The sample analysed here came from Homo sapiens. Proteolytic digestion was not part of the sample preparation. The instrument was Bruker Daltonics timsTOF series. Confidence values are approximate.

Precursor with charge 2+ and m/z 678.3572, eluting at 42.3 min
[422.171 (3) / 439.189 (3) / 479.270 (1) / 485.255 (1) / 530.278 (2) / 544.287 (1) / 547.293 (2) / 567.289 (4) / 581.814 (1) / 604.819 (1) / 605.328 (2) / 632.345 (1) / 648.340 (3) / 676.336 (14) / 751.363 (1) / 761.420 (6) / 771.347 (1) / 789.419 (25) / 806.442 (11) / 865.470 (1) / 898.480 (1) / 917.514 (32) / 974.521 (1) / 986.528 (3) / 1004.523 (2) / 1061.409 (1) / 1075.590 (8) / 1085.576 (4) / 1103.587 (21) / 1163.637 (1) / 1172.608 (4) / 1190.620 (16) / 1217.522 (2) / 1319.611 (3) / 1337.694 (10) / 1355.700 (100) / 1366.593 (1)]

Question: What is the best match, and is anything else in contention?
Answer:
1. RYLNELKWSF [99%]

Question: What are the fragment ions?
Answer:
* 439.19 = y3
* 567.29 = y4
* 547.29 = b4
* 676.34 = b5
* 789.42 = b6
* 917.51 = b7
* 1103.59 = b8
* 1190.62 = b9
* 1085.58 = b8-H2O
* 1172.61 = b9-H2O
* 648.34 = a5
* 761.42 = a6
* 1075.59 = a8
* 1355.70 = prec

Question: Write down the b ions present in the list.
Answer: b4, b5, b6, b7, b8 and b9.

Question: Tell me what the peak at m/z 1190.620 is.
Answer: For m/z 1190.620, the assignment is b9: the first 9 residues (RYLNELKWS), charge 1+.

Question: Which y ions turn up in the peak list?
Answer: y3 and y4.

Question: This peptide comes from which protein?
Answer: Histone deacetylase 11 (HDAC11, Q96DB2), residues 78 to 87.